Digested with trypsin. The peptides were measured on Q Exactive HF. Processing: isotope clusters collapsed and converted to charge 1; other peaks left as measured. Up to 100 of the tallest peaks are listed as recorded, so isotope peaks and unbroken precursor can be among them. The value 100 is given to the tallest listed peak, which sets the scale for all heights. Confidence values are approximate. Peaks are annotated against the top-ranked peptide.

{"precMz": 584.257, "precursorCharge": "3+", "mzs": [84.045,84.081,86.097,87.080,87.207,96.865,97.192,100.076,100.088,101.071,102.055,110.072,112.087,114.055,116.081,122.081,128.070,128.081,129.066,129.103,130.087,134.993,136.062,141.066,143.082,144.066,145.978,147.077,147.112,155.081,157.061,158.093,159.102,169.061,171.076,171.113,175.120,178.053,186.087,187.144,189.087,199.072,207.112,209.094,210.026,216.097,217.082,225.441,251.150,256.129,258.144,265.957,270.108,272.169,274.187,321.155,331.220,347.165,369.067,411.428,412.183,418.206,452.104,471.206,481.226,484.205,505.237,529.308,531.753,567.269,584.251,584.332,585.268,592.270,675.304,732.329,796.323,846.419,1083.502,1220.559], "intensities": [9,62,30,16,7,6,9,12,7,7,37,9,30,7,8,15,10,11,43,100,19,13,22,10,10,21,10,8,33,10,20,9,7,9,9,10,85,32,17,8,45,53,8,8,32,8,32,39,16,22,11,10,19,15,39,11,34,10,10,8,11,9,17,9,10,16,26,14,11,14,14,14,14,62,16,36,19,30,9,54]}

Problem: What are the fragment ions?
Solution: 175.120 -> y1; 331.220 -> y2; 846.419 -> y8; 481.226 -> y9^2; 531.753 -> y10^2; 567.269 -> y11^2; 1220.559 -> y12; 675.304 -> y13^2; 732.329 -> y14^2; 217.082 -> b2; 158.093 -> y1-17; 199.072 -> b2-18; 270.108 -> b3-18; 189.087 -> a2; 186.087 -> internal GAG; 84.045 -> immonium E-18; 102.055 -> immonium E; 112.087 -> immonium R-17

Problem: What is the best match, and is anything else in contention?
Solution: {"DTANESATDTGAGNDRR": "very high, 99%"}